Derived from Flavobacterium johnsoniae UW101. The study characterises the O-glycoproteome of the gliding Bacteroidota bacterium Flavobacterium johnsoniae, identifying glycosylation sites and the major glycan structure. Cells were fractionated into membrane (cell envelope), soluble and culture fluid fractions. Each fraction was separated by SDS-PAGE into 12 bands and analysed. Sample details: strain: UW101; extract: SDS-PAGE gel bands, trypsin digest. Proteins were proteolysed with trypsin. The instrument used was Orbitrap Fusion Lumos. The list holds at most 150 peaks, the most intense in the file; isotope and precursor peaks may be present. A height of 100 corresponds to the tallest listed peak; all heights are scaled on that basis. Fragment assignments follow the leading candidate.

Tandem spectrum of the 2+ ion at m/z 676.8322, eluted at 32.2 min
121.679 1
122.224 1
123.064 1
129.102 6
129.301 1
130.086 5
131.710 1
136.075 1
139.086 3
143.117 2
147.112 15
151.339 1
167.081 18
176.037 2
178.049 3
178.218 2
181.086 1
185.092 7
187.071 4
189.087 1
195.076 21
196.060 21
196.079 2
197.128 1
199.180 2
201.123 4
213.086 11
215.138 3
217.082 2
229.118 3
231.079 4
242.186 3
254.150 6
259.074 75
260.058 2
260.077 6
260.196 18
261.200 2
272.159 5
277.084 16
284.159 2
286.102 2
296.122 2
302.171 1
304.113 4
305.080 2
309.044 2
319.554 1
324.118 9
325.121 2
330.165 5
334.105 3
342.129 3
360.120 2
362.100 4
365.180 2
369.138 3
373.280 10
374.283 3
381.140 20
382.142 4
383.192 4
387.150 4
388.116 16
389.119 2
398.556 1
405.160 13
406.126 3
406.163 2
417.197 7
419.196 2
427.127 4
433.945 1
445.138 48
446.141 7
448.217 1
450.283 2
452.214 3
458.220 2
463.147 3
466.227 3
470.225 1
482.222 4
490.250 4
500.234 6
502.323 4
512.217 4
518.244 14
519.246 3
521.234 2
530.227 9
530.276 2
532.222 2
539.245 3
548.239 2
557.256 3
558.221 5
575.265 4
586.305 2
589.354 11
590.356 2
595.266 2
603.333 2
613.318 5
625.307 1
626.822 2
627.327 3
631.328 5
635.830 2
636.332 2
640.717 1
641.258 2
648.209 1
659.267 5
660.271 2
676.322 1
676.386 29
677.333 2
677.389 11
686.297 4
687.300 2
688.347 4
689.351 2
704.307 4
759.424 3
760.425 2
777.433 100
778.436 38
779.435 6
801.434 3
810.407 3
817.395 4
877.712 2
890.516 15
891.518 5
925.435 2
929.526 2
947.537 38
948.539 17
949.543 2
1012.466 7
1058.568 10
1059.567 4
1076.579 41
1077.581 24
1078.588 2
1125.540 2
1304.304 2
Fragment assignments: 147.112 = y1+ +K, 260.196 = y2+ +I, 373.280 = y3+ +I, 502.323 = y4+ +E, 589.354 = y5+ +S, 777.433 = y7+ +TS, 890.516 = y8+ +I, 947.537 = y9+ +G, 1076.579 = y10+ +E, 277.084 = b2+ +EM[+15.9949], 406.126 = b3+ +E, 463.147 = b4+ +G, 129.102 = y1-H2O+, 130.086 = y1-NH3+, 242.186 = y2-H2O+, 759.424 = y7-H2O+, 929.526 = y9-H2O+, 1058.568 = y10-H2O+, 530.276 = y10-NH3++, 213.086 = b2-CH4SO+, 259.074 = b2-H2O+, 342.129 = b3-CH4SO+, 388.116 = b3-H2O+, 445.138 = b4-H2O+, 558.221 = b5-H2O+, 659.267 = b6-H2O+, 187.071 = internal EG, 189.087 = internal TS, 197.128 = internal IT-H2O, 215.138 = internal IT, 217.082 = internal SE, 254.150 = internal GIT-H2O, 272.159 = internal GIT, 284.159 = internal ITS-H2O, 286.102 = internal SSE-H2O, 302.171 = internal ITS, 304.113 = internal SSE, 330.165 = internal SEI, 334.105 = internal M[+15.9949]EG, 405.160 = internal TSSE, 417.197 = internal SSEI, 260.077 = b2-H2O+ M+1, 261.200 = y2+ M+1, 374.283 = y3+ M+1, 389.119 = b3-H2O+ M+1, 406.163 = internal TSSE M+1, 446.141 = b4-H2O+ M+1, 590.356 = y5+ M+1, 660.271 = b6-H2O+ M+1, 760.425 = y7-H2O+ M+1, 778.436 = y7+ M+1, 779.435 = y7+ M+2, 891.518 = y8+ M+1, 948.539 = y9+ M+1, 949.543 = y9+ M+2, 1059.567 = y10-H2O+ M+1, 1077.581 = y10+ M+1, 1078.588 = y10+ M+2
Rank 1: EM[+15.9949]EGITSSEIIK
Assignment confidence: high, 99%
PTMs: oxidation on M2
Formula: C56H97N13O23S
Precursor mass error: -3.1 ppm
Matched intensity: 65%
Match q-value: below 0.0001
From protein: ATPase associated with various cellular activities, AAA_3 (Fjoh_2229, A5FHS1)
Location: 316-327
Taxon: Flavobacterium johnsoniae
Measured neutral mass: 1351.650 Da
Residues the ladder does not order: E1-M2, T6-S7